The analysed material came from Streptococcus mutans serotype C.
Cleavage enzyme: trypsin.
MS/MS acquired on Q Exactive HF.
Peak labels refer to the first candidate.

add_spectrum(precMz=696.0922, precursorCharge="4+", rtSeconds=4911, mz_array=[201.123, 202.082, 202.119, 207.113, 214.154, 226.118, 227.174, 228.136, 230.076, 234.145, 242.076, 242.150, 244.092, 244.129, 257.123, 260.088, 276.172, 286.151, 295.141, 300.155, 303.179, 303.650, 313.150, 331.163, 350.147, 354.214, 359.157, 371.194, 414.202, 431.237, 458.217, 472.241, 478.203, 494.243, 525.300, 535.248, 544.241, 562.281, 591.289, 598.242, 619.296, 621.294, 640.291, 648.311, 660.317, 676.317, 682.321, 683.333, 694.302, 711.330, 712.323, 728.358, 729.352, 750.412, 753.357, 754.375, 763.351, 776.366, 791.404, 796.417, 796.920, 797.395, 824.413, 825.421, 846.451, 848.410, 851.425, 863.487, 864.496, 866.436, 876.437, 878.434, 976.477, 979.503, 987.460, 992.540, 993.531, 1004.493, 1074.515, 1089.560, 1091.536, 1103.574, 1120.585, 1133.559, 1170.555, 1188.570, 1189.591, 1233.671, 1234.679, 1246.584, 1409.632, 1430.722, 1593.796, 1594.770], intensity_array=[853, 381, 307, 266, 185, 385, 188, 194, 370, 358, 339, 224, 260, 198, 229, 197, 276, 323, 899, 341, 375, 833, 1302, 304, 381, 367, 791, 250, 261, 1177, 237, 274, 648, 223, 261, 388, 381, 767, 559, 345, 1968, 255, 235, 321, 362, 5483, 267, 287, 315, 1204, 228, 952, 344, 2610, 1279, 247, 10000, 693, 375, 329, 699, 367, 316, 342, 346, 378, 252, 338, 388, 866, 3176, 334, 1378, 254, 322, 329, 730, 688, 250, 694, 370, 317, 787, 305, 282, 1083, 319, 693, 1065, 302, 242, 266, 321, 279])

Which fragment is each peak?
303.18: y2 +QR, 431.24: y3 +Q, 562.28: y4 +M, 619.30: y5 +G, 676.32: y6 +G, 763.35: y7 +S, 876.44: y8 +L, 1004.49: y9 +Q, 1091.54: y10 +S, 1188.57: y11 +P, 300.16: b3 +ALD, 414.20: b4 +N, 728.36: b7 +SNL, 1430.72: b13, 1593.80: b14 +Y, 797.40: b14++, 286.15: y2-NH3, 987.46: y9-NH3, 494.24: y9-NH3++, 1074.52: y10-NH3, 1170.56: y11-H2O, 598.24: b6-NH3, 711.33: b7-NH3, 824.41: b8-NH3, 201.12: LS internal, 202.08: NS internal, 214.15: QL-CO internal, 227.17: LL internal, 228.14: NL internal, 230.08: DN internal, 242.15: QL internal, 244.09: DQ internal, 244.13: KD internal, 257.12: QQ internal, 276.17: FK internal, 295.14: PSQ-H2O internal, 313.15: PSQ internal, 535.25: KDQY internal

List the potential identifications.
* ALDNSNLLAFKDQYPSQLSGGMQQR, 90%

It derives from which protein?
Quaternary amine transport ATP-binding protein (IGS65_002935, A0AAX1K3U8), residues 147 to 171.

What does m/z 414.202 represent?
What appears at m/z 414.202 is b4, namely the first 4 residues (ALDN), charge 1+.

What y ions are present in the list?
y2, y3, y4, y5, y6, y7, y8, y9, y10 and y11.